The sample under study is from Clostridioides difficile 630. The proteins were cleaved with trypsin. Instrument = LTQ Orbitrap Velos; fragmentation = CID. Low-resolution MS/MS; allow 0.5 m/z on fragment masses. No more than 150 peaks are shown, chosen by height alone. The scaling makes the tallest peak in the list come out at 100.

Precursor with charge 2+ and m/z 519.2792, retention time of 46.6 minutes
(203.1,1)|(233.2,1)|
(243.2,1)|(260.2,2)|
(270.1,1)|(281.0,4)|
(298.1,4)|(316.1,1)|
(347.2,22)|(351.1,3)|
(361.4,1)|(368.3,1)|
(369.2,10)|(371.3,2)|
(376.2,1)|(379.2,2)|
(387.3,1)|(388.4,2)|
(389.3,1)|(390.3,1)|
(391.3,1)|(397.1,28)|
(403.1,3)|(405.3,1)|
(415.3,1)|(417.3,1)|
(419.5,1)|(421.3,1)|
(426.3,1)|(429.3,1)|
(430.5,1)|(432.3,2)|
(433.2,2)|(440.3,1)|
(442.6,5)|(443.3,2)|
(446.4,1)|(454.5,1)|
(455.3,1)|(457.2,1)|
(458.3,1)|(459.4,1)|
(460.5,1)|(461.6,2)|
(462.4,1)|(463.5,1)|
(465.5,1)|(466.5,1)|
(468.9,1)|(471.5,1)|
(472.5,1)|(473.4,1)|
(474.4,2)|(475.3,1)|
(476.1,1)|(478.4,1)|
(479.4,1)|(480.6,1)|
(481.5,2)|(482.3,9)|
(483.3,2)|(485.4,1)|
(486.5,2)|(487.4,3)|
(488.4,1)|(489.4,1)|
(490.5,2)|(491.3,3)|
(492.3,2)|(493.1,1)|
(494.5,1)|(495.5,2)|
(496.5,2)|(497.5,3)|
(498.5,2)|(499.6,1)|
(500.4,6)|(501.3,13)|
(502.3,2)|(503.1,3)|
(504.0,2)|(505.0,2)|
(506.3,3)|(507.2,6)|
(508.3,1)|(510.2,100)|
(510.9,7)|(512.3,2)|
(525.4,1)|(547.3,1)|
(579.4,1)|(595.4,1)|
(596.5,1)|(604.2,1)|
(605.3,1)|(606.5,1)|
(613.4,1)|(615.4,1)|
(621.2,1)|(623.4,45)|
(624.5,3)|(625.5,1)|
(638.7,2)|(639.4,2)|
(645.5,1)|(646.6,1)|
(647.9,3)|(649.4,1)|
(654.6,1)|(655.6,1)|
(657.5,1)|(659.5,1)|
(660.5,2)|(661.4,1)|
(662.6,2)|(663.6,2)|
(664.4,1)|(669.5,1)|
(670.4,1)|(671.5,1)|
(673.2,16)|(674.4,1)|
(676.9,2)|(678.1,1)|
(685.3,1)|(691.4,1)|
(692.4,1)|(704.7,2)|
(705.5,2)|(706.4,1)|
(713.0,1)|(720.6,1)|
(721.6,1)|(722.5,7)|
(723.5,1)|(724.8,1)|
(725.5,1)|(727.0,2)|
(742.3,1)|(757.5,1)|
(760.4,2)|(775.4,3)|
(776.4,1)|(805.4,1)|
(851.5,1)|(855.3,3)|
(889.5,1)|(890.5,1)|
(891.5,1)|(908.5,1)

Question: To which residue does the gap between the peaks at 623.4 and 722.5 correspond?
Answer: The gap amounts to 99.1; the matching residue is valine (V) at residue mass 99.1.

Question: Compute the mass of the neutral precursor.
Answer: In daltons, 1036.544, from (m/z − 1.00728) × 2.

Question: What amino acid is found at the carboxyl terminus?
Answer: That is lysine (K).

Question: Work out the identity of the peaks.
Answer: 347.2 -> y3 +SLK | 623.4 -> y5 +LY | 722.5 -> y6 +V | 705.5 -> y6-17 | 298.1 -> b3-18 | 397.1 -> b4-18 | 673.2 -> b6-18 | 624.5 -> y5 M+1 | 674.4 -> b6-18 M+1 | 706.4 -> y6-17 M+1 | 723.5 -> y6 M+1

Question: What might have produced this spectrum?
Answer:
1. EGEVLYSLK - 0.99

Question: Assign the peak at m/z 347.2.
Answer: The signal at m/z 347.2 is annotated y3: the last 3 residues (SLK), charge 1+.

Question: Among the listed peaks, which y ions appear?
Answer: y3, y5 and y6.

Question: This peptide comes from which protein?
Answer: Amidohydrolase (CD630_28410, Q183S9), residues 526 to 534.

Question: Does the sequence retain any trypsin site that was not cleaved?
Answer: Missed sites: 0.